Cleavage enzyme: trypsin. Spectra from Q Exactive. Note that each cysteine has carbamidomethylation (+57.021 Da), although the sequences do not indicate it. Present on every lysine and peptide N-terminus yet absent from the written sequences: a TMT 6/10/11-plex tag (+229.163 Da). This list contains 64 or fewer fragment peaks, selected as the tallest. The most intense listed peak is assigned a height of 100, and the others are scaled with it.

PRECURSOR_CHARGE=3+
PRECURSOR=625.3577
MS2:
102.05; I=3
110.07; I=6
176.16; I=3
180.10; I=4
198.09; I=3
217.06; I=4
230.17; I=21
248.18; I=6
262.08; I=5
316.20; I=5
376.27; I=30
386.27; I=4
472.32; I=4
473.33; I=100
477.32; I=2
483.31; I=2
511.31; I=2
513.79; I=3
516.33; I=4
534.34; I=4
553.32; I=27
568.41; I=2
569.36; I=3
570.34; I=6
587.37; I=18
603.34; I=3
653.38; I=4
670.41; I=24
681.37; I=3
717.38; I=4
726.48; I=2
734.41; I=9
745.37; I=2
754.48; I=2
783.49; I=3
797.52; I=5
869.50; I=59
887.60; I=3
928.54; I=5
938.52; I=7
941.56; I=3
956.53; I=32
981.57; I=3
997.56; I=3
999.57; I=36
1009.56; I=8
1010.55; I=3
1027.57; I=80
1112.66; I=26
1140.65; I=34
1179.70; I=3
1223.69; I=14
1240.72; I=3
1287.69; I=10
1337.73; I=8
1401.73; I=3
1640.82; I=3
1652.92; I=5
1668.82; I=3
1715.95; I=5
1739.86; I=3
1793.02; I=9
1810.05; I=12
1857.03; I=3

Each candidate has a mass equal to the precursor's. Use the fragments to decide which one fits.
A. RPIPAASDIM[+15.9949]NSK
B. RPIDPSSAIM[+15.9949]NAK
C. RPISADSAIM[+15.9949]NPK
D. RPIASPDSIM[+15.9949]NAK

C; RPISADSAIM[+15.9949]NPK. In terms of matched b and y ions, the counts are 2 for A, 2 for B, 12 for C and 3 for D.

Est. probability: 0.99
Peak assignments:
tag ion: 230.17
internal M[+15.9949]N: 262.08
y1: 376.27
b1: 386.27
y2: 473.33
a3: 568.41
y3-H2O: 569.36
y3-NH3: 570.34
y3: 587.37
y4-CH4SO: 670.41
y4-NH3: 717.38
a5: 726.48
y4: 734.41
b5: 754.48
y5-CH4SO: 783.49
b6: 869.50
a7: 928.54
b7-H2O: 938.52
y7-CH4SO: 941.56
b7: 956.53
a8: 999.57
b8-H2O: 1009.56
b8-NH3: 1010.55
b8: 1027.57
a9: 1112.66
b9: 1140.65
b10-CH4SO: 1223.69
b10: 1287.69
b11-CH4SO: 1337.73
b11: 1401.73